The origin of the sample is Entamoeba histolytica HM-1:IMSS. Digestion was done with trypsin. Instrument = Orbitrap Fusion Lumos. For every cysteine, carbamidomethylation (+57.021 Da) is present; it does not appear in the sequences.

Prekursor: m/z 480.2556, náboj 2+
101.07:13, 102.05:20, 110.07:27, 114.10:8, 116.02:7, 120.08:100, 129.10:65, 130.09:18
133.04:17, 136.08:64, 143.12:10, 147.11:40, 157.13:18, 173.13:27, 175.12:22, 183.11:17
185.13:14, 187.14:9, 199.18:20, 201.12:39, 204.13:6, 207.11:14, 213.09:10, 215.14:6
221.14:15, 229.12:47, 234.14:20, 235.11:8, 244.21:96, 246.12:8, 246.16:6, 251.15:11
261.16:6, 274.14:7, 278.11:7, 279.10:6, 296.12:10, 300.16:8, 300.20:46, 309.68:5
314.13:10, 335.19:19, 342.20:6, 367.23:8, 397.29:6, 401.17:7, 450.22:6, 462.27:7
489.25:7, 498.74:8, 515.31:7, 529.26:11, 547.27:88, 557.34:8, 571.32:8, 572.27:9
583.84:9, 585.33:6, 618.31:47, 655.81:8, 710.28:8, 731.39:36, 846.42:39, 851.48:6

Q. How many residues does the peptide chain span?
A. 9 residues.

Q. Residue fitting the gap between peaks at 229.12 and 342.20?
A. Subtraction gives 113.08, which matches the residue mass of leucine or isoleucine (L/I) (113.08).

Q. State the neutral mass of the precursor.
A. That works out to 958.497 Da: (m/z − 1.00728) × 2.

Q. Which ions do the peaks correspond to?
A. 147.11 (y1 +K) | 234.14 (y2 +S) | 335.19 (y3 +T) | 450.22 (y4 +D) | 547.27 (y5 +P) | 274.14 (y5^2) | 618.31 (y6 +A) | 731.39 (y7 +I) | 846.42 (y8 +D) | 229.12 (b2 +ID) | 342.20 (b3 +I) | 129.10 (y1-18) | 130.09 (y1-17) | 529.26 (y5-18) | 201.12 (a2) | 296.12 (internal PDT-18) | 300.16 (internal DIA) | 314.13 (internal PDT) | 401.17 (internal PDTS)

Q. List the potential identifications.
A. IDIAPDTSK (0.99)

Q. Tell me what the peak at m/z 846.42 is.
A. m/z 846.42 represents y8, namely the last 8 residues (DIAPDTSK), charge 1+.

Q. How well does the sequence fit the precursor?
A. Computed m/z 480.2558, giving -0.5 ppm error.

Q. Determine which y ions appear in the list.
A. y1, y2, y3, y4, y5, y6, y7 and y8.

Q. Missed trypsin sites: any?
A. None.